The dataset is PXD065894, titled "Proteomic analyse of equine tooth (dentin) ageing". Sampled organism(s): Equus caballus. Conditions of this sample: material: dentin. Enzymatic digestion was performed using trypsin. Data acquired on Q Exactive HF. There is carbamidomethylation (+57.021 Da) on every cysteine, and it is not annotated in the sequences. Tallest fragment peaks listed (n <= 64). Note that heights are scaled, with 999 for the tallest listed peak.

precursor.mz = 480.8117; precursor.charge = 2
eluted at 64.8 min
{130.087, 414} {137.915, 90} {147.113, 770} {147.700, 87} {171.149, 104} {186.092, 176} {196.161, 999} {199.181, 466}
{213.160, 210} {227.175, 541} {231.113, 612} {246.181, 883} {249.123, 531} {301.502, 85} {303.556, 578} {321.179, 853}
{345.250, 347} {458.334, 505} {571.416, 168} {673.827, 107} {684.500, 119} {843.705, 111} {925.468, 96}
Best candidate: EFLILVVK
ID confidence: almost certain, 99%
Other candidates: none in contention
Modified residues: none; Formula: C48H81N9O11; Monoisotopic mass: 959.6056 Da; Error: +3.4 ppm; Intensity explained: 56%; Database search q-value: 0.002; Observed mass: 959.609 Da; Specificity: one end was not made by the enzyme; Order not fixed by the main ion series: E1-F2
Fragment matches: 130.087: y1-NH3+, 147.113: y1+, 199.181: int(LI-CO), 213.160: int(LV), 227.175: int(LI), 246.181: y2+, 249.123: a2+, 345.250: y3+, 458.334: y4+, 571.416: y5+, 684.500: y6+